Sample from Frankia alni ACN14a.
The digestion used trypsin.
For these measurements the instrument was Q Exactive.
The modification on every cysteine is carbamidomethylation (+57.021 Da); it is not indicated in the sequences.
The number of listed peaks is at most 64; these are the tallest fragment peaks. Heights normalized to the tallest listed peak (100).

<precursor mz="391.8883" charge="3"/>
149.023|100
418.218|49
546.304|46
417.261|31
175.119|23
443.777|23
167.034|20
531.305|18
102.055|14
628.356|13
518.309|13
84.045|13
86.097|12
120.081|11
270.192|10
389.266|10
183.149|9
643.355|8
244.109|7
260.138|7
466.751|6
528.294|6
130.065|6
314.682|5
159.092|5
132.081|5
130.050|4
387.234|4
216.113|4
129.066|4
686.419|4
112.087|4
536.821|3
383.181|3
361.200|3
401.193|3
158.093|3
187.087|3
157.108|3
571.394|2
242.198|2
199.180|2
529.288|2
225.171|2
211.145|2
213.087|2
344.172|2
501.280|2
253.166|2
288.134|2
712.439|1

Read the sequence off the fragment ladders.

At charge 3+, a precursor m/z of 391.8883 gives a neutral mass of 1172.643 Da.

The y ions, taken from the C-terminus, build up from water plus a proton (19.018):
y1 175.119: +156.101 = R
y2 361.200: +186.081 = W
y3 418.218: +57.018 = G
y4 531.305: +113.087 = L/I
y5 628.356: +97.051 = P
From the last y ion to the intact peptide (MH+): 545.29 = an unassigned stretch

b series read N-terminus first; origin at a proton (1.007):
b2 270.192: +269.185 = a gap, perhaps L/I + R
b3 417.261: +147.069 = F
b4 546.304: +129.043 = E
b5 643.355: +97.051 = P

Putting the steps together: (269.185 Da)FEPLGWR. This is not a full sequence. L is written for L/I.

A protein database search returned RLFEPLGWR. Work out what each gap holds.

269.185: RL, 269.185 by calculation
Total: 1172.645 Da calculated, 1172.643 Da from the precursor.

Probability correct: 99%
Peaks accounted for:
imm(E-H2O) 84.045
imm(L/I) 86.097
imm(E) 102.055
imm(R-NH3) 112.087
imm(F) 120.081
y1-H2O 157.108
y1-NH3 158.093
imm(W) 159.092
y1 175.119
int. PL-CO 183.149
int. PL 211.145
int. GW-CO 216.113
a2 242.198
int. GW 244.109
b2-NH3 253.166
b2 270.192
y5^2+ 314.682
y2-NH3 344.172
y2 361.200
a3 389.266
y3-NH3 401.193
b3 417.261
y3 418.218
a4 518.309
b4-H2O 528.294
y4 531.305
b4 546.304
y5 628.356
b5 643.355